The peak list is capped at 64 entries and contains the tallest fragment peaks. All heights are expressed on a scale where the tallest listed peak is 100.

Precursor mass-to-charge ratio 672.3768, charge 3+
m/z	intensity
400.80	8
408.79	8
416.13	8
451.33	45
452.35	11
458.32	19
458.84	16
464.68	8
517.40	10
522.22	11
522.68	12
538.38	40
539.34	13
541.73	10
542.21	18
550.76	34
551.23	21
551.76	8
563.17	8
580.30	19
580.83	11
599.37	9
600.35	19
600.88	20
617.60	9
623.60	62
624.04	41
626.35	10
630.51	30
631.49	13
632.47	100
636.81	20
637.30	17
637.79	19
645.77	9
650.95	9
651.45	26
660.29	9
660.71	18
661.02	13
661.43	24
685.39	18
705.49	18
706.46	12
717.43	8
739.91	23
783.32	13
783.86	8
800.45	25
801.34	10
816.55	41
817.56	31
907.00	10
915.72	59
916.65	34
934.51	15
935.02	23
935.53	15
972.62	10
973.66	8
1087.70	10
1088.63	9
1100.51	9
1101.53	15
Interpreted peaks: y1 = 451.33, y2 = 538.38, y3 = 685.39, y4 = 800.45, y6 2+ = 522.22, y7 = 1100.51, y7 2+ = 550.76, y8 2+ = 600.35, b2 = 517.40, b3 = 630.51, b4 = 816.55, b5 = 915.72, b6 = 972.62, b7 = 1087.70, y1 13C = 452.35, y2 13C = 539.34, b3 13C = 631.49, y4 13C = 801.34, b5 13C = 916.65
Proposed peptides: {"[TMTpro]-LVLWVGDQDM[Oxidation]SK[TMTpro]": "99%"}
Modified residues: a TMTpro tag on the N-terminus, oxidation on M10 and a TMTpro tag on K12 | Formula: C78[13C]14H149N17[15N]4O26S | Matched intensity: 36% | Cleavages seen: 10 of 11 | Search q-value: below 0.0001 | Protein: TraB protein (KY5_2571, A0A291Q7A6) | Residues: 349-360 | Observed mass: 2014.109 Da

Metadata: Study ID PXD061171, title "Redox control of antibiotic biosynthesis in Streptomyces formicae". Species: Streptomyces formicae. Sample details: material: whole-cell biomass; medium: SFM agar; time: 5 days growth. Proteolytic enzyme: trypsin. The mass spectrometer used was Orbitrap Eclipse, with CID as the fragmentation method. Fragment m/z values are accurate only to about 0.5.